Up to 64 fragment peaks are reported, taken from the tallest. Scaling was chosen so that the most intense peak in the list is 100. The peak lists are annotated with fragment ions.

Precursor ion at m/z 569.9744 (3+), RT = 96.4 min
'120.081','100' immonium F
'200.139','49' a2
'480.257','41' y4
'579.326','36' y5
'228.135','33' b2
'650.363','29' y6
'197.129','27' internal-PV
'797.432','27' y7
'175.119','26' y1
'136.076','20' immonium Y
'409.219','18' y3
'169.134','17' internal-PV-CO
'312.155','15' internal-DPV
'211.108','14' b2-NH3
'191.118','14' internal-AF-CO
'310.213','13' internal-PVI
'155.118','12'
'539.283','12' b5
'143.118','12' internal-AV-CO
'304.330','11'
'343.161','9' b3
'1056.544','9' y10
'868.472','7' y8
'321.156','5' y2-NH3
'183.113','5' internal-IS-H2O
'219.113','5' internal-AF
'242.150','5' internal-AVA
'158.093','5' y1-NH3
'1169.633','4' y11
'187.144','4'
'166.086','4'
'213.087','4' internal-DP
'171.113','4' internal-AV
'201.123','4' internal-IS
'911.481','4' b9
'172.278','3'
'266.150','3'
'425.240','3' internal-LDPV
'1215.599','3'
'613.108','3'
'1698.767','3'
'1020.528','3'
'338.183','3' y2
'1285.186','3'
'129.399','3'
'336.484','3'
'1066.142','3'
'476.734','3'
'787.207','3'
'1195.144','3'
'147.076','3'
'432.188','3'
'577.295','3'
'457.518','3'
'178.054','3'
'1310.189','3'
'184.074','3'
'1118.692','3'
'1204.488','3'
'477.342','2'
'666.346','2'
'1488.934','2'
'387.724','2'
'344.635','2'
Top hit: NLDPVISTAFAVAAYR
Assignment confidence: very strong
Mods: none
Chemical formula: C78H122N20O23
Calculated mass: 1706.8992 Da
Error: +1.3 ppm
Matched intensity: 85%
Order not fixed by the main ion series: N1-L2, P4-V5, S7-T8

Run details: Proteins were digested with trypsin. Tandem mass spectra were obtained on Q Exactive.